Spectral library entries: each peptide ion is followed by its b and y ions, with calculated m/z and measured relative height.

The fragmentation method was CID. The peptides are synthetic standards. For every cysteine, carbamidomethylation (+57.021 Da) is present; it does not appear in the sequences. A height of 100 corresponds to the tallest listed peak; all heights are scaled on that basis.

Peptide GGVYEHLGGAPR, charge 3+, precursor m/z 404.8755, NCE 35
<pre>
1) 115.050 = 1 <b2>
2) 175.119 = 1 <y1>
3) 200.619 = 1 <y4(2+)>
4) 214.119 = 7 <b3>
5) 229.130 = 1 <y5(2+)>
6) 272.172 = 1 <y2>
7) 285.672 = 1 <y6(2+)>
8) 322.145 = 1 <b6(2+)>
9) 343.209 = 1 <y3>
10) 354.201 = 3 <y7(2+)>
11) 377.182 = 2 <b4>
12) 378.687 = 1 <b7(2+)>
13) 400.230 = 1 <y4>
14) 418.722 = 10 <y8(2+)>
15) 435.709 = 1 <b9(2+)>
16) 457.252 = 2 <y5>
17) 471.227 = 1 <b10(2+)>
18) 500.254 = 100 <y9(2+)>
19) 506.225 = 1 <b5>
20) 519.754 = 1 <b11(2+)>
21) 549.788 = 7 <y10(2+)>
22) 570.336 = 1 <y6>
23) 578.299 = 1 <y11(2+)>
24) 643.283 = 1 <b6>
25) 707.395 = 1 <y7>
26) 756.367 = 1 <b7>
27) 813.389 = 1 <b8>
28) 836.437 = 1 <y8>
29) 870.410 = 1 <b9>
30) 941.448 = 1 <b10>
31) 999.501 = 1 <y9>
</pre>

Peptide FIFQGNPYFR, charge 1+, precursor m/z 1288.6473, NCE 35
<pre>
1) 408.228 = 24 <b3>
2) 485.251 = 2 <y3>
3) 536.287 = 7 <b4>
4) 582.303 = 100 <y4>
5) 593.308 = 10 <b5>
6) 696.346 = 19 <y5>
7) 707.351 = 22 <b6>
8) 753.368 = 46 <y6>
9) 804.404 = 7 <b7>
10) 881.426 = 22 <y7>
11) 967.467 = 18 <b8>
12) 1028.495 = 28 <y8>
13) 1114.536 = 20 <b9>
14) 1141.579 = 9 <y9>
</pre>

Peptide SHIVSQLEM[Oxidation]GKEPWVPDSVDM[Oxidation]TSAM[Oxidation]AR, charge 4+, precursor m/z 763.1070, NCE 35
<pre>
1) 219.129 = 1 <b4(2+)>
2) 225.098 = 1 <b2>
3) 246.156 = 1 <y2>
4) 276.134 = 1 <y5(2+)>
5) 338.182 = 2 <b3>
6) 383.216 = 1 <b7(2+)>
7) 393.191 = 3 <y3>
8) 400.175 = 3 <y7(2+)>
9) 409.545 = 1 <b11(3+)>
10) 437.251 = 1 <b4>
11) 447.738 = 1 <b8(2+)>
12) 452.559 = 1 <b12(3+)>
13) 457.689 = 4 <y8(2+)>
14) 464.229 = 5 <y4>
15) 507.223 = 2 <y9(2+)>
16) 521.255 = 2 <b9(2+)>
17) 524.283 = 1 <b5>
18) 546.936 = 1 <b14(3+)>
19) 549.766 = 1 <b10(2+)>
20) 550.739 = 2 <y10(2+)>
21) 551.261 = 9 <y5>
22) 579.959 = 2 <b15(3+)>
23) 608.253 = 1 <y11(2+)>
24) 612.310 = 1 <b16(3+)>
25) 651.301 = 1 <y17(3+)>
26) 652.308 = 8 <y6>
27) 652.341 = 8 <b6>
28) 656.779 = 24 <y12(2+)>
29) 670.308 = 2 <y18(3+)>
30) 678.335 = 9 <b12(2+)>
31) 679.663 = 5 <b18(3+)>
32) 706.313 = 10 <y13(2+)>
33) 712.686 = 1 <b19(3+)>
34) 719.320 = 5 <y19(3+)>
35) 751.028 = 9 <b20(3+)>
36) 799.344 = 4 <y7>
37) 799.353 = 4 <y14(2+)>
38) 800.029 = 5 <y21(3+)>
39) 800.040 = 5 <b21(3+)>
40) 819.901 = 13 <b14(2+)>
41) 833.723 = 7 <b22(3+)>
42) 847.879 = 2 <y15(2+)>
43) 869.435 = 100 <b15(2+)>
44) 871.726 = 4 <y23(3+)>
45) 886.412 = 3 <b24(3+)>
46) 894.468 = 3 <b8>
47) 904.749 = 1 <y24(3+)>
48) 912.401 = 1 <y16(2+)>
49) 914.371 = 13 <y8>
50) 935.424 = 8 <b25(3+)>
51) 959.103 = 6 <b26(3+)>
52) 975.475 = 4 <b17(2+)>
53) 976.448 = 1 <y17(2+)>
54) 1013.439 = 3 <y9>
55) 1018.991 = 7 <b18(2+)>
56) 1041.503 = 1 <b9>
57) 1068.525 = 9 <b19(2+)>
58) 1078.476 = 1 <y19(2+)>
59) 1098.525 = 1 <b10>
60) 1100.471 = 1 <y10>
61) 1126.039 = 2 <b20(2+)>
62) 1142.998 = 1 <y20(2+)>
63) 1199.540 = 1 <y21(2+)>
64) 1199.556 = 1 <b21(2+)>
65) 1215.498 = 1 <y11>
66) 1226.620 = 1 <b11>
67) 1250.080 = 1 <b22(2+)>
68) 1263.569 = 1 <y22(2+)>
69) 1293.596 = 1 <b23(2+)>
70) 1312.551 = 3 <y12>
71) 1355.662 = 1 <b12>
72) 1356.619 = 1 <y24(2+)>
73) 1411.619 = 1 <y13>
74) 1737.863 = 1 <b15>
</pre>

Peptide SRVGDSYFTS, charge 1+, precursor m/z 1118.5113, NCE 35
<pre>
1) 343.209 = 1 <b3>
2) 354.166 = 1 <y3>
3) 400.230 = 1 <b4>
4) 515.257 = 100 <b5>
5) 517.229 = 1 <y4>
6) 602.289 = 4 <b6>
7) 604.261 = 1 <y5>
8) 719.288 = 1 <y6>
9) 765.353 = 3 <b7>
10) 776.310 = 1 <y7>
11) 875.378 = 2 <y8>
12) 912.421 = 8 <b8>
13) 1013.469 = 20 <b9>
14) 1031.479 = 35 <y9>
</pre>

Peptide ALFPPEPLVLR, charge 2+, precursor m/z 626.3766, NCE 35
<pre>
1) 185.128 = 1 <b2>
2) 288.203 = 1 <y2>
3) 299.208 = 1 <y5(2+)>
4) 332.197 = 4 <b3>
5) 387.271 = 1 <y3>
6) 412.255 = 1 <y7(2+)>
7) 429.250 = 2 <b4>
8) 460.782 = 100 <y8(2+)>
9) 500.355 = 1 <y4>
10) 526.302 = 1 <b5>
11) 534.316 = 40 <y9(2+)>
12) 590.858 = 2 <y10(2+)>
13) 597.408 = 2 <y5>
14) 655.345 = 1 <b6>
15) 726.451 = 1 <y6>
16) 752.398 = 1 <b7>
17) 823.504 = 5 <y7>
18) 865.482 = 2 <b8>
19) 920.556 = 15 <y8>
20) 964.550 = 1 <b9>
21) 1067.625 = 2 <y9>
22) 1077.634 = 1 <b10>
</pre>

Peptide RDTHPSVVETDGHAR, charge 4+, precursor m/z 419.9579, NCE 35
<pre>
1) 175.119 = 2 <y1>
2) 187.095 = 1 <b3(2+)>
3) 192.111 = 4 <y3(2+)>
4) 203.103 = 4 <b5(3+)>
5) 219.442 = 1 <y6(3+)>
6) 220.622 = 28 <y4(2+)>
7) 246.156 = 10 <y2>
8) 255.625 = 5 <b4(2+)>
9) 265.137 = 1 <b7(3+)>
10) 272.135 = 11 <b2>
11) 278.135 = 3 <y5(2+)>
12) 295.479 = 1 <y8(3+)>
13) 298.159 = 1 <b8(3+)>
14) 304.151 = 1 <b5(2+)>
15) 328.502 = 14 <y9(3+)>
16) 328.659 = 14 <y6(2+)>
17) 341.174 = 1 <b9(3+)>
18) 347.667 = 4 <b6(2+)>
19) 357.512 = 1 <y10(3+)>
20) 373.183 = 1 <b3>
21) 374.856 = 2 <b10(3+)>
22) 383.215 = 5 <y3>
23) 389.863 = 100 <y11(3+)>
24) 393.180 = 2 <y7(2+)>
25) 397.201 = 5 <b7(2+)>
26) 435.550 = 1 <y12(3+)>
27) 440.236 = 8 <y4>
28) 442.715 = 7 <y8(2+)>
29) 446.735 = 9 <b8(2+)>
30) 469.232 = 18 <y13(3+)>
31) 477.892 = 3 <b13(3+)>
32) 492.249 = 9 <y9(2+)>
33) 501.571 = 1 <b14(3+)>
34) 507.574 = 1 <y14(3+)>
35) 510.242 = 50 <b4>
36) 511.257 = 31 <b9(2+)>
37) 535.765 = 7 <y10(2+)>
38) 555.263 = 5 <y5>
39) 561.781 = 2 <b10(2+)>
40) 584.291 = 16 <y11(2+)>
41) 619.294 = 16 <b11(2+)>
42) 647.805 = 2 <b12(2+)>
43) 656.311 = 4 <y6>
44) 694.327 = 1 <b6>
45) 716.334 = 1 <b13(2+)>
46) 785.354 = 3 <y7>
47) 793.395 = 1 <b7>
48) 884.422 = 1 <y8>
49) 892.464 = 1 <b8>
50) 983.490 = 1 <y9>
51) 1021.506 = 1 <b9>
52) 1070.522 = 1 <y10>
</pre>

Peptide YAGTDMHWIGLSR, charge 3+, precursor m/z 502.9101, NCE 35
<pre>
1) 175.119 = 1 <y1>
2) 216.632 = 1 <y4(2+)>
3) 235.108 = 14 <b2>
4) 262.151 = 1 <y2>
5) 273.174 = 1 <y5(2+)>
6) 292.129 = 2 <b3>
7) 366.214 = 1 <y6(2+)>
8) 375.235 = 1 <y3>
9) 388.655 = 2 <b7(2+)>
10) 393.177 = 1 <b4>
11) 432.257 = 6 <y4>
12) 434.743 = 3 <y7(2+)>
13) 481.695 = 1 <b8(2+)>
14) 500.263 = 1 <y8(2+)>
15) 508.204 = 1 <b5>
16) 538.237 = 3 <b9(2+)>
17) 545.341 = 3 <y5>
18) 557.777 = 4 <y9(2+)>
19) 566.748 = 1 <b10(2+)>
20) 608.301 = 4 <y10(2+)>
21) 623.290 = 1 <b11(2+)>
22) 636.811 = 100 <y11(2+)>
23) 672.330 = 22 <y12(2+)>
24) 731.420 = 6 <y6>
25) 776.303 = 1 <b7>
26) 868.479 = 1 <y7>
27) 962.383 = 1 <b8>
</pre>

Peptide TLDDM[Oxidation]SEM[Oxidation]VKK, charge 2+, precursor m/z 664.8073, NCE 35
<pre>
1) 215.139 = 12 <b2>
2) 275.208 = 7 <y2>
3) 330.166 = 9 <b3>
4) 369.197 = 1 <y6(2+)>
5) 374.276 = 4 <y3>
6) 442.714 = 10 <y7(2+)>
7) 445.193 = 18 <b4>
8) 500.228 = 30 <y8(2+)>
9) 521.312 = 12 <y4>
10) 557.741 = 100 <y9(2+)>
11) 591.755 = 11 <b10(2+)>
12) 592.228 = 11 <b5>
13) 614.283 = 19 <y10(2+)>
14) 650.354 = 7 <y5>
15) 679.260 = 1 <b6>
16) 737.386 = 18 <y6>
17) 808.303 = 3 <b7>
18) 884.422 = 34 <y7>
19) 955.338 = 4 <b8>
20) 999.449 = 19 <y8>
21) 1054.407 = 11 <b9>
22) 1114.475 = 44 <y9>
23) 1182.502 = 10 <b10>
24) 1227.560 = 1 <y10>
</pre>

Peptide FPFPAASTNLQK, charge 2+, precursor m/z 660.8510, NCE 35
<pre>
1) 245.128 = 16 <b2>
2) 275.171 = 1 <y2>
3) 381.211 = 1 <y7(2+)>
4) 388.255 = 2 <y3>
5) 392.197 = 22 <b3>
6) 416.730 = 1 <y8(2+)>
7) 465.256 = 20 <y9(2+)>
8) 489.250 = 2 <b4>
9) 502.298 = 2 <y4>
10) 538.790 = 53 <y10(2+)>
11) 560.287 = 4 <b5>
12) 587.317 = 13 <y11(2+)>
13) 603.346 = 4 <y5>
14) 631.324 = 5 <b6>
15) 690.378 = 9 <y6>
16) 718.356 = 1 <b7>
17) 761.415 = 10 <y7>
18) 819.404 = 1 <b8>
19) 832.452 = 12 <y8>
20) 929.505 = 100 <y9>
21) 933.446 = 4 <b9>
22) 1046.531 = 3 <b10>
23) 1076.573 = 23 <y10>
24) 1173.626 = 1 <y11>
25) 1174.589 = 4 <b11>
</pre>

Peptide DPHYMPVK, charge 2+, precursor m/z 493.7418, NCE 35
<pre>
1) 147.113 = 1 <y1>
2) 213.087 = 1 <b2>
3) 237.641 = 1 <y4(2+)>
4) 246.181 = 1 <y2>
5) 257.108 = 1 <b4(2+)>
6) 319.173 = 1 <y5(2+)>
7) 343.234 = 1 <y3>
8) 350.146 = 1 <b3>
9) 371.155 = 1 <b6(2+)>
10) 387.702 = 59 <y6(2+)>
11) 436.228 = 100 <y7(2+)>
12) 474.274 = 1 <y4>
13) 513.209 = 1 <b4>
14) 637.338 = 3 <y5>
15) 644.250 = 1 <b5>
16) 741.302 = 1 <b6>
17) 774.397 = 1 <y6>
18) 840.371 = 1 <b7>
</pre>

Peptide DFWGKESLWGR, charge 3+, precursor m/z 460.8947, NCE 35
<pre>
1) 175.119 = 3 <y1>
2) 209.614 = 5 <y3(2+)>
3) 232.140 = 10 <y2>
4) 263.103 = 25 <b2>
5) 266.156 = 3 <y4(2+)>
6) 309.672 = 1 <y5(2+)>
7) 317.653 = 1 <b5(2+)>
8) 374.193 = 2 <y6(2+)>
9) 382.174 = 1 <b6(2+)>
10) 418.220 = 50 <y3>
11) 425.690 = 5 <b7(2+)>
12) 438.240 = 2 <y7(2+)>
13) 449.182 = 16 <b3>
14) 466.751 = 4 <y8(2+)>
15) 482.232 = 22 <b8(2+)>
16) 506.203 = 1 <b4>
17) 531.304 = 4 <y4>
18) 559.791 = 100 <y9(2+)>
19) 575.272 = 11 <b9(2+)>
20) 603.783 = 1 <b10(2+)>
21) 618.336 = 4 <y5>
22) 633.325 = 2 <y10(2+)>
23) 634.298 = 1 <b5>
24) 747.378 = 3 <y6>
25) 763.341 = 2 <b6>
26) 850.373 = 6 <b7>
27) 963.457 = 4 <b8>
</pre>

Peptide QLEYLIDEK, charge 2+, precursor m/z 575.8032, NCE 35
<pre>
1) 242.150 = 7 <b2>
2) 276.155 = 33 <y2>
3) 309.179 = 1 <y5(2+)>
4) 371.193 = 5 <b3>
5) 391.182 = 100 <y3>
6) 455.232 = 7 <y7(2+)>
7) 504.266 = 93 <y4>
8) 511.774 = 1 <y8(2+)>
9) 534.256 = 4 <b4>
10) 617.350 = 97 <y5>
11) 647.340 = 5 <b5>
12) 760.424 = 5 <b6>
13) 780.414 = 61 <y6>
14) 875.451 = 16 <b7>
15) 909.456 = 47 <y7>
16) 1004.494 = 1 <b8>
17) 1022.540 = 1 <y8>
</pre>

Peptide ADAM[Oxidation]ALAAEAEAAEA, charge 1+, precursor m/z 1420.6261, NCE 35
<pre>
1) 476.181 = 1 <b5>
2) 490.214 = 1 <y5>
3) 561.251 = 1 <y6>
4) 589.265 = 1 <b6>
5) 660.302 = 5 <b7>
6) 690.294 = 1 <y7>
7) 731.339 = 5 <b8>
8) 761.331 = 2 <y8>
9) 832.368 = 2 <y9>
10) 860.382 = 15 <b9>
11) 931.419 = 18 <b10>
12) 945.452 = 5 <y10>
13) 1016.490 = 5 <y11>
14) 1060.462 = 35 <b11>
15) 1131.499 = 59 <b12>
16) 1163.525 = 1 <y12>
17) 1202.536 = 75 <b13>
18) 1234.562 = 1 <y13>
19) 1331.578 = 100 <b14>
20) 1349.589 = 1 <y14>
</pre>